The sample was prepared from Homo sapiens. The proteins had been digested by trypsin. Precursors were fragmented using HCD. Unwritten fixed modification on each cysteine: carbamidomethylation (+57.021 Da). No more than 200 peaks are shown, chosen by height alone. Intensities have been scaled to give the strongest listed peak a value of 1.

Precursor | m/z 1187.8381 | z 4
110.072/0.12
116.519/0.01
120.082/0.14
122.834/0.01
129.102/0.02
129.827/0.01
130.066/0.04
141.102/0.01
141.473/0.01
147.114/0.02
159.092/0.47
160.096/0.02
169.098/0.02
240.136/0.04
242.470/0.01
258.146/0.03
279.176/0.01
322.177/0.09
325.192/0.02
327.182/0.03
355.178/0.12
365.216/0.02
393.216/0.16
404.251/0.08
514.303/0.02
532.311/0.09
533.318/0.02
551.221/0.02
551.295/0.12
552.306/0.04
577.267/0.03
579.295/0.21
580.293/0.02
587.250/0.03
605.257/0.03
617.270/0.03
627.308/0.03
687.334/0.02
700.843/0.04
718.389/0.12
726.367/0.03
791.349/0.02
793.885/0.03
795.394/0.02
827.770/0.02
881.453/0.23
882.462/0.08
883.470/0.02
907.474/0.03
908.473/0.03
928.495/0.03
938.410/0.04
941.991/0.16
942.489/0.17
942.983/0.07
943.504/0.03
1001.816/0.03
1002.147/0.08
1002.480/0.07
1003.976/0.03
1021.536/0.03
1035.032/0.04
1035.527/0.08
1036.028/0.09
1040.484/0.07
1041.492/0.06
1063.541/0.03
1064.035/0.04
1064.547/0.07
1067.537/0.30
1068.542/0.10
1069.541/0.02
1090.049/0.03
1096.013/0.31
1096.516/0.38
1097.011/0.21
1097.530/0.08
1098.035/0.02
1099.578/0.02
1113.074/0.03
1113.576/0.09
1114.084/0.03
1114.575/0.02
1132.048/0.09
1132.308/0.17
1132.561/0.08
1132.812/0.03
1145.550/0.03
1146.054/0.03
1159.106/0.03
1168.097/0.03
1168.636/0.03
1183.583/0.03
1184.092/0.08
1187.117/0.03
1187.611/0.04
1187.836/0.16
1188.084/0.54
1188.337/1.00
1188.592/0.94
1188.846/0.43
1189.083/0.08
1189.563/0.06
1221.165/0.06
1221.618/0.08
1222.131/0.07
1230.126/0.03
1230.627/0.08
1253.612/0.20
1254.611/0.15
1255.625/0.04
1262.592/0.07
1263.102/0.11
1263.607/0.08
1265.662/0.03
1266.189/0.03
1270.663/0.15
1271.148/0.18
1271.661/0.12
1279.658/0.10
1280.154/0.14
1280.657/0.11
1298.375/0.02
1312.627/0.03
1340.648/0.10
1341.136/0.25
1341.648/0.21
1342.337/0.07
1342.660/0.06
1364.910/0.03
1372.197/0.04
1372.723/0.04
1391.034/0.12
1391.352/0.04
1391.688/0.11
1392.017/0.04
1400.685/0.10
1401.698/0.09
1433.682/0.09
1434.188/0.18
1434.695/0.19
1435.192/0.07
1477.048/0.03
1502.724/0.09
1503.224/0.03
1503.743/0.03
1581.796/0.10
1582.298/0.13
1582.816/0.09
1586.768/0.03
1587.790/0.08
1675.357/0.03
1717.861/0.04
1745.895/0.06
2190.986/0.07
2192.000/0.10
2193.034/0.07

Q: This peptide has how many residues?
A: 38 residues in total.

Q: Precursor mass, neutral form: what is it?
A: The calculation (m/z − 1.00728) × 4 returns 4747.323 Da.

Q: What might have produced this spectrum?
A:
1. (-17.03)-QLPAWFDQAKFGIFIHWGVFSVPSFGSEWFWWYWQKEK [secure, 99%]

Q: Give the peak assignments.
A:
110.072: H immonium
120.082: F immonium
129.102: y1-H2O+
130.066: y2-NH3++
141.102: PA-CO internal
147.114: y1+
159.092: W immonium
160.096: W immonium isotope
169.098: PA internal
240.136: y5+++
258.146: y2-H2O+
322.177: b3+
355.178: PAW internal
393.216: b4+
404.251: y3+
514.303: y4-H2O+
532.311: y4+
533.318: y4+ isotope
579.295: b5+
605.257: PSFGSE internal
627.308: y8++
700.843: y9++
718.389: y5+
726.367: b6+
793.885: y10++
881.453: y6+
882.462: y6+ isotope
883.470: y6+ 2nd isotope
941.991: b16++
942.489: b16++ isotope
942.983: b16++ 2nd isotope
1001.816: y23+++
1002.147: y23+++ isotope
1002.480: y23+++ 2nd isotope
1003.976: y14++
1035.032: b17++
1035.527: b17++ isotope
1036.028: b17++ 2nd isotope
1040.484: b9+
1041.492: b9+ isotope
1063.541: b18++
1064.035: b18++ isotope
1067.537: y7+
1068.542: y7+ isotope
1069.541: y7+ 2nd isotope
1096.013: y16++
1096.516: y16++ isotope
1097.011: y16++ 2nd isotope
1113.074: b19++
1145.550: y17++
1146.054: y17++ isotope
1183.583: precursor-NH3++++
1187.836: precursor++++
1188.084: precursor++++ isotope
1188.337: precursor++++ 2nd isotope
1188.592: precursor++++ 3rd isotope
1221.618: b21-NH3++
1230.126: b21++
1230.627: b21++ isotope
1253.612: y8+
1254.611: y8+ isotope
1255.625: y8+ 2nd isotope
1262.592: y19++
1263.102: y19++ isotope
1263.607: y19++ 2nd isotope
1270.663: b22-H2O++
1271.148: b22-NH3++
1271.661: b22-NH3++ isotope
1279.658: b22++
1280.154: b22++ isotope
1280.657: b22++ 2nd isotope
1340.648: y21++
1400.685: y9+
1401.698: y9+ isotope
1433.682: y22++
1434.188: y22++ isotope
1434.695: y22++ 2nd isotope
1435.192: y22++ 3rd isotope
1581.796: b28++
1582.298: b28++ isotope
1586.768: y10+
1745.895: b15+